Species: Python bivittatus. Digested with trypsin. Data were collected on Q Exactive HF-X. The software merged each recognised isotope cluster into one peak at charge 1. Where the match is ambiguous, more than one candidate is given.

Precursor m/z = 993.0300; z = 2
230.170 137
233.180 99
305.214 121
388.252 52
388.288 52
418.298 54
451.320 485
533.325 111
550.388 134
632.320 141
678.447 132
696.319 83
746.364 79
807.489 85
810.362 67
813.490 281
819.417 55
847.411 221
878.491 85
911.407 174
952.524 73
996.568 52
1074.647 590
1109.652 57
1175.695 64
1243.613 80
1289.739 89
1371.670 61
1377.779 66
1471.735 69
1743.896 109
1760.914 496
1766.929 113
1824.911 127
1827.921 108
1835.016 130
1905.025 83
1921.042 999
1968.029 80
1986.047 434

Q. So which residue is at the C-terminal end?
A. K (lysine).

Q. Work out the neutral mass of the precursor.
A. 1984.045 Da; that is (m/z − 1.00728) times 2.

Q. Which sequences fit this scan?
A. {"(tmtpro)-M(ox)EDNTPGLEQVK(tmtpro)": "99%"}

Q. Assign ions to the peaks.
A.
whole tag 305.214
y1 451.320
y2 550.388
b3-CH4SO 632.320
y3 678.447
b3 696.319
b4-CH4SO 746.364
y4 807.489
b4 810.362
b5-CH4SO 847.411
b5 911.407
y7 1074.647
y8 1175.695
b9-CH4SO 1243.613
y9 1289.739
b10-CH4SO 1371.670

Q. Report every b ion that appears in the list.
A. b3, b4 and b5.

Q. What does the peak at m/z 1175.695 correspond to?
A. What appears at m/z 1175.695 is y8, namely the last 8 residues (TPGLEQVK), charge 1+.